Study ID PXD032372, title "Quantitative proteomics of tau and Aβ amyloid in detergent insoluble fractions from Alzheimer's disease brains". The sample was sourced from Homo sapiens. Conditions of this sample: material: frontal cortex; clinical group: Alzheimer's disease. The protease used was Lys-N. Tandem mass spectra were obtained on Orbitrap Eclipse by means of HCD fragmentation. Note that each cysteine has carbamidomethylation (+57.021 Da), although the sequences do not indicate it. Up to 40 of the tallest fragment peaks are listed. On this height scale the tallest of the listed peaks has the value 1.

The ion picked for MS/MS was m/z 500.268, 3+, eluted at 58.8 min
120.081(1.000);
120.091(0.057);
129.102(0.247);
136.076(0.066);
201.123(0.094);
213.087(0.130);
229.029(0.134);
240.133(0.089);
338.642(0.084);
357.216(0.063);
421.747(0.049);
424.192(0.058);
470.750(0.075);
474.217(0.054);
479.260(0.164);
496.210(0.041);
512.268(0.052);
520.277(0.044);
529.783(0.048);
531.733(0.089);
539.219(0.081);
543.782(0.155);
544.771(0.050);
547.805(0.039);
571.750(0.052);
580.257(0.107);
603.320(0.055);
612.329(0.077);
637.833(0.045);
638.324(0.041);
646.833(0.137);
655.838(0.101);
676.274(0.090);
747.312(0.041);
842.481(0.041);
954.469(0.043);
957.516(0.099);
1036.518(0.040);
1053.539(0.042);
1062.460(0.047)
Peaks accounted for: immonium F at 120.081; immonium Y at 136.076; VT internal at 201.123; b2-H2O at 240.133; b3 at 357.216; b8++ at 512.268; b4 at 520.277; b10-H2O++ at 603.320; b10++ at 612.329; b11-H2O++ at 646.833; b11++ at 655.838
Proposed peptide: KEVYFAERVTSLG
Conf.: 0.90
Also possible: none found
Molecular formula: C68H107N17O21
Matched intensity: 44%
Cleavages seen: 5 of 12
Protein match: Cysteine-rich protein 1 (CRIP1, P50238)
Species: Homo sapiens